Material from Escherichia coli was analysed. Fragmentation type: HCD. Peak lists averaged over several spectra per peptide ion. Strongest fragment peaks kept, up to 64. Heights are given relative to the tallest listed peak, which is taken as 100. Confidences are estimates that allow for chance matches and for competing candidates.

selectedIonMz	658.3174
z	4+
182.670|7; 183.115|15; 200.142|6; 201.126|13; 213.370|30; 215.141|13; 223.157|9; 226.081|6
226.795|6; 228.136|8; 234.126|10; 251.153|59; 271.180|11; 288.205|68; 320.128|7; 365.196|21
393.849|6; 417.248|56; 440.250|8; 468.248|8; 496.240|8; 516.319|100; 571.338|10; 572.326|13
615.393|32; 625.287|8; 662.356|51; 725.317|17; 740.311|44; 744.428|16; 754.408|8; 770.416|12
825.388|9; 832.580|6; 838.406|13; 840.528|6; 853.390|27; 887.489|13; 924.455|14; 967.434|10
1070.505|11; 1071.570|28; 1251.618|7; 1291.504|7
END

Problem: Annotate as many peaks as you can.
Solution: 223.157 (a2), 251.153 (b2), 271.180 (y2-NH3), 288.205 (y2), 365.196 (b3), 417.248 (y3), 468.248 (a4), 496.240 (b4), 516.319 (y4), 615.393 (y5), 625.287 (b5), 740.311 (b6), 744.428 (y6), 825.388 (a7), 853.390 (b7), 1071.570 (y9)

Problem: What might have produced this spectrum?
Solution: LHNMEDLFGEVM(co2)VPTEEVVEIR, 0.99

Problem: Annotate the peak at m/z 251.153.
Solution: Assignment for m/z 251.153: b2, i.e. the first 2 residues (LH), charge 1+.

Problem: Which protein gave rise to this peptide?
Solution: Transcription termination/antitermination protein NusG (nusG, P0AFG0), residues 32 to 53.

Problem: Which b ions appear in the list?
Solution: b2, b3, b4, b5, b6 and b7.